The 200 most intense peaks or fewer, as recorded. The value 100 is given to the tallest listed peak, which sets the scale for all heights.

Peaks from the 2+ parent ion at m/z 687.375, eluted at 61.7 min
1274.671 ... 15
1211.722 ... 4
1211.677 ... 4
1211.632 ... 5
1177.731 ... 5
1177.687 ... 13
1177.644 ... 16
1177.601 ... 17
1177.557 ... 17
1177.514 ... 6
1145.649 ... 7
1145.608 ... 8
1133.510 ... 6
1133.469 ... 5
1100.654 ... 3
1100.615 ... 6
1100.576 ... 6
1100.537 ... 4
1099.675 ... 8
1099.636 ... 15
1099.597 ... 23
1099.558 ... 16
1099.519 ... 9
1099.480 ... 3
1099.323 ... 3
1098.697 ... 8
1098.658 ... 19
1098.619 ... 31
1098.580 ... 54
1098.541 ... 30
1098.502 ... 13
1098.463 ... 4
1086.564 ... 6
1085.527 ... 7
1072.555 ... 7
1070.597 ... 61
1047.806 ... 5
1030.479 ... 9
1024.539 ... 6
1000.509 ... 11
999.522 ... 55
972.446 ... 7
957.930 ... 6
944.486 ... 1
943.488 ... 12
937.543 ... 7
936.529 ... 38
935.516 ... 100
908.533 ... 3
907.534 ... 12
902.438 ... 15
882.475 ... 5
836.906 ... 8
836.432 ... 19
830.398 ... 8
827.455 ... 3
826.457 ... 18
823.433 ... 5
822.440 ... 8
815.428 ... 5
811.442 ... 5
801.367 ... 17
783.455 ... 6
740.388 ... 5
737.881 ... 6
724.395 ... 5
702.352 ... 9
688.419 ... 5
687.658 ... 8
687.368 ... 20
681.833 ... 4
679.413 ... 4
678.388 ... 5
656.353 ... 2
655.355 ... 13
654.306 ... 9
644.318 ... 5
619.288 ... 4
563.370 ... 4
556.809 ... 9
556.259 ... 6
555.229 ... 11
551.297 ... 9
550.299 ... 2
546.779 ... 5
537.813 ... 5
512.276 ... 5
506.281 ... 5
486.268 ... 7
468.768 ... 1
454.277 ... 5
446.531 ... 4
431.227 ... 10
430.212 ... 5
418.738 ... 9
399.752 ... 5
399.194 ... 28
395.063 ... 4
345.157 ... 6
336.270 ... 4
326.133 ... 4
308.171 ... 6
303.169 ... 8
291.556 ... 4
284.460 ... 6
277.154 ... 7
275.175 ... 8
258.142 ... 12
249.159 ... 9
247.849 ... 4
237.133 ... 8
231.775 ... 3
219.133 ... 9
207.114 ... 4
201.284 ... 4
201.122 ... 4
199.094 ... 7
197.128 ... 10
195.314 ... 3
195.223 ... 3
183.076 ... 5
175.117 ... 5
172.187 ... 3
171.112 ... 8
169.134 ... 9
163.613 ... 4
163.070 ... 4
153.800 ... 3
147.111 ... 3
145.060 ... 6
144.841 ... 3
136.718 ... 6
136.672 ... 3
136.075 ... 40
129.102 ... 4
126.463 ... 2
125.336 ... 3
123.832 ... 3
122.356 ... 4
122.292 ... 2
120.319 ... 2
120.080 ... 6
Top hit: VPPRIDSGLYLGS
ID confidence: 99%
Alternatives: none found
Mods: none
Matched intensity: 28%
Bond coverage: 8 of 12
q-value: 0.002
Protein: Lactotransferrin (LTF, P02788)
Residues: 329-341
Measured neutral mass: 1372.735 Da
Peptide ends: one end was not made by the enzyme
Order taken from the database: P3-I5, S7-G8, G12-S13
Marked peaks:
ion	m/z
imm. Y	136.075
y2-H2O	145.060
y2	163.070
a2	169.134
b2	197.128
y3-H2O	258.142
b5	563.370
b6	678.388
precursor 2+	687.368
b8	822.440
a9	907.534
a9 13C	908.533
b9	935.516
a10	1070.597
b10	1098.580
y11	1177.601
b11	1211.677
y12	1274.671

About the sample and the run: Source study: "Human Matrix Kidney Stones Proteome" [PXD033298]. Taxonomy: Homo sapiens. Sample details: material: kidney matrix stone; clinical group: nephrolithiasis; extract: guanidine HCl/EDTA protein extract, tryptic digest. The digestion used trypsin. Mass spectrometer used: Orbitrap Fusion.